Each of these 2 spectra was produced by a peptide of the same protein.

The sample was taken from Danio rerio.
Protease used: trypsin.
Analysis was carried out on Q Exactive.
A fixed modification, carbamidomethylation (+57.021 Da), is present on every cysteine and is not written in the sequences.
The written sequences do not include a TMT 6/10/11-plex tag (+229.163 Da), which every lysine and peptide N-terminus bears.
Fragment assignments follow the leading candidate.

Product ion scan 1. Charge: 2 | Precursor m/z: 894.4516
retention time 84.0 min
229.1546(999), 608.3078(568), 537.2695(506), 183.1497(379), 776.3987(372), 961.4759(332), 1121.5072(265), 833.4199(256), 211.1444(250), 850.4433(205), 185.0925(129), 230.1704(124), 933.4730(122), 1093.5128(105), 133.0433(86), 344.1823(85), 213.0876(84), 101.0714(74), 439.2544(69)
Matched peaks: 101.0714 immonium Q, 133.0433 immonium C(cam), 185.0925 internal DP-CO, 211.1444 y2-H2O, 213.0876 internal DP, 229.1546 y2, 230.1704 tag ion, 344.1823 y3, 439.2544 y4-H2O, 537.2695 b2, 608.3078 b3, 776.3987 b5, 833.4199 b6, 961.4759 b7, 1093.5128 a8, 1121.5072 b8
Best match: FCAPAGQCPIIDPL (confidence 0.99)

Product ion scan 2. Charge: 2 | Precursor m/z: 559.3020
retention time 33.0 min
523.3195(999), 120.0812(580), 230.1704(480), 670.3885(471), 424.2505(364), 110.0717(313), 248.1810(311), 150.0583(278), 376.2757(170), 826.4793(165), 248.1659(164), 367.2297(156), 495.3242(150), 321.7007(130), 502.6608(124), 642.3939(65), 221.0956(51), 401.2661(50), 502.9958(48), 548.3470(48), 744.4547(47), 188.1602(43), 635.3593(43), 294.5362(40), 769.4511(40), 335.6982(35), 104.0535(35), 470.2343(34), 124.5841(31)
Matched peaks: 104.0535 immonium M, 110.0717 immonium H, 120.0812 immonium F, 150.0583 y1, 221.0956 y2, 230.1704 tag ion, 335.6982 b4++, 367.2297 b1, 424.2505 b2, 495.3242 a3, 523.3195 b3, 642.3939 a4, 670.3885 b4, 769.4511 b5, 826.4793 b6
Best match: HGVFVGAAM (confidence 0.99)

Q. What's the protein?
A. phosphoenolpyruvate carboxykinase (GTP) (pck2, Q6P3H6).

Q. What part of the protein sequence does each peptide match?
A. FCAPAGQCPIIDPL (415-428), HGVFVGAAM (461-469).

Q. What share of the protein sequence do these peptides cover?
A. Covered residues: 23/636 (4%).